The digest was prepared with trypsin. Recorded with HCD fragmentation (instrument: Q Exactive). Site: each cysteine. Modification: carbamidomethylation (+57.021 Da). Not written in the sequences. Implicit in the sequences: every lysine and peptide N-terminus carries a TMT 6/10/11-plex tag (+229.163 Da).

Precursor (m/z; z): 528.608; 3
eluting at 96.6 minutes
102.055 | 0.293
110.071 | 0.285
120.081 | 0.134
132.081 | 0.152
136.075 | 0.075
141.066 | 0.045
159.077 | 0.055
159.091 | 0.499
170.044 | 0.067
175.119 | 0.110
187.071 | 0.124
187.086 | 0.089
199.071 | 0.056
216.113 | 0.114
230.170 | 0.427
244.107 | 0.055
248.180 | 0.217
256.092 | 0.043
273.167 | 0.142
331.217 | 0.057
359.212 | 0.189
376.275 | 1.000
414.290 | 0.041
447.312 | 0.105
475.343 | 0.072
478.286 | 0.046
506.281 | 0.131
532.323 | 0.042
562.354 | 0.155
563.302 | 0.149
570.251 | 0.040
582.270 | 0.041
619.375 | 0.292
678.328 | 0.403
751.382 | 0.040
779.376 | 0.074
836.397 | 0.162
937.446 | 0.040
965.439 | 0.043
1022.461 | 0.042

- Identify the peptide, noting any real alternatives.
  * EFGDTGEGWK: 99%

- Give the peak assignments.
  imm(E) = 102.06, imm(F) = 120.08, int(TG-H2O) = 141.07, int(TG) = 159.08, imm(W) = 159.09, int(GE) = 187.07, int(GW-CO) = 216.11, tag ion = 230.17, int(GW) = 244.11, y2-NH3++ = 273.17, a1+ = 331.22, b1+ = 359.21, y1+ = 376.28, a2+ = 478.29, b2+ = 506.28, y2+ = 562.35, b3+ = 563.30, y3+ = 619.38, b4+ = 678.33, a5+ = 751.38, b5+ = 779.38, b6+ = 836.40, a7+ = 937.45, b7+ = 965.44, b8+ = 1022.46

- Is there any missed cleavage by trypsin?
  The peptide contains none.

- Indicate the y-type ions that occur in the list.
  y1, y2 and y3.

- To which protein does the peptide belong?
  Nucleobindin-1 (Nucb1, Q02819), residues 324 to 333.

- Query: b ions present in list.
  b1, b2, b3, b4, b5, b6, b7 and b8.